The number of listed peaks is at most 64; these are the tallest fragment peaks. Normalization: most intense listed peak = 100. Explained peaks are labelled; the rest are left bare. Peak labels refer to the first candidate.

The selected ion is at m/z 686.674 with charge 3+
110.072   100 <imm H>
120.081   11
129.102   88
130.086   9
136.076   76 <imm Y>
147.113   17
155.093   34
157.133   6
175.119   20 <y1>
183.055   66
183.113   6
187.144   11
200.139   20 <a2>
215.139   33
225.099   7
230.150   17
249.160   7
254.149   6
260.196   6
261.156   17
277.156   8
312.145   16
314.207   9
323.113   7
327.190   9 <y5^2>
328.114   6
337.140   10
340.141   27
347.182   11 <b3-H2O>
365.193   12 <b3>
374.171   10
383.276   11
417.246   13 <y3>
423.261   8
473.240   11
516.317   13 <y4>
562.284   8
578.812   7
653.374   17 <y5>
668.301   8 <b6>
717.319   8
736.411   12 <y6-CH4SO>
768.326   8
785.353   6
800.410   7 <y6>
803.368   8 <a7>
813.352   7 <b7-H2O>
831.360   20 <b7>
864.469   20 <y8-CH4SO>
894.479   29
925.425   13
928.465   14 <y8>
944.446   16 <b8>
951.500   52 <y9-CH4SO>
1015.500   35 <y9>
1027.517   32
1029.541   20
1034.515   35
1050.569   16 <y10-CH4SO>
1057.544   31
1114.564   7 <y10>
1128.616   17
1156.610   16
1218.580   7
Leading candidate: NLHSDTYLVSGAM[Oxidation]HVIER
Conf.: 0.99
Elemental formula: C88H140N26O29S; Explained intensity: 42%; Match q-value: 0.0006; Neutral mass: 2057.000 Da; Residues the ladder does not order: N1-H3, S4-T6, G11-A12, I16-E17

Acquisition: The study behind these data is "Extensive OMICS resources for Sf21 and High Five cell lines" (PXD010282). The study covers Spodoptera frugiperda and Trichoplusia ni. Conditions of this sample: strain: Sf21; material: cells; extract: tryptic peptides, high pH reversed-phase prefractionated; method: MaxQuant Andromeda peak list, HCD FTMS. Protein digestion was performed with trypsin. Peaks come from MaxQuant's processed lists, in which most multiply charged fragments are given as 1+.